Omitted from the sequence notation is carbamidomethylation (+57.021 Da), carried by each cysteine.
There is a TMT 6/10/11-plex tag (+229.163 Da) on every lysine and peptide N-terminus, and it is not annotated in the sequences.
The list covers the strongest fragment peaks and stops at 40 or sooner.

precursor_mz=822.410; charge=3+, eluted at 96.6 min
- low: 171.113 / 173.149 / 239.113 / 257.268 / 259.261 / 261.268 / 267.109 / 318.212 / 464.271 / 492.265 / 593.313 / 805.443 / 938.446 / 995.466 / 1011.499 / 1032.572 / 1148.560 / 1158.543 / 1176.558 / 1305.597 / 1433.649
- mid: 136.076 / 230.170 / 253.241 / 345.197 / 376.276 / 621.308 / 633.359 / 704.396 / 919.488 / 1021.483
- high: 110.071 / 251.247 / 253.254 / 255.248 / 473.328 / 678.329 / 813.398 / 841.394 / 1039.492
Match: DFEGYPTHEQINTACPK [firm]
Mods: only the fixed ones
Formula: C103[13C]8H167N25[15N]2O34S
Explained intensity: 75%
Bond coverage: 16 of 16
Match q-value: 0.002
Measured neutral mass: 2464.208 Da
Peak assignments: immonium H 110.071, immonium Y 136.076, tag ion 230.170, int(TH) 239.113, int(HE) 267.109, b1 345.197, y1 376.276, a2 464.271, y2 473.328, b2 492.265, a3 593.313, b3 621.308, y3 633.359, b4 678.329, y4 704.396, y5 805.443, a5 813.398, b5 841.394, y6 919.488, b6 938.446, a7 1011.499, b7-H2O 1021.483, y7 1032.572, b7 1039.492, a8 1148.560, b8-H2O 1158.543, b8 1176.558, b9 1305.597, b10 1433.649

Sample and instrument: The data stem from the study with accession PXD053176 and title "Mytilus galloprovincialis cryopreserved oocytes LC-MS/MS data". The analysed material came from Mytilus galloprovincialis. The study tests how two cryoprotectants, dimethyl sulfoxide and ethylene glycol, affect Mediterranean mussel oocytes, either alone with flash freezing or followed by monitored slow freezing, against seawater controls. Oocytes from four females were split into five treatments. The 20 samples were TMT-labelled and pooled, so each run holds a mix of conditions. The sample: material: oocytes; multiplexed conditions: seawater control, DMSO 1.5 M, ethylene glycol 1.5 M, each cryoprotectant with flash freezing or monitored slow freezing; fraction: 3. The digestion used trypsin. Instrument for these spectra: LTQ Orbitrap Elite.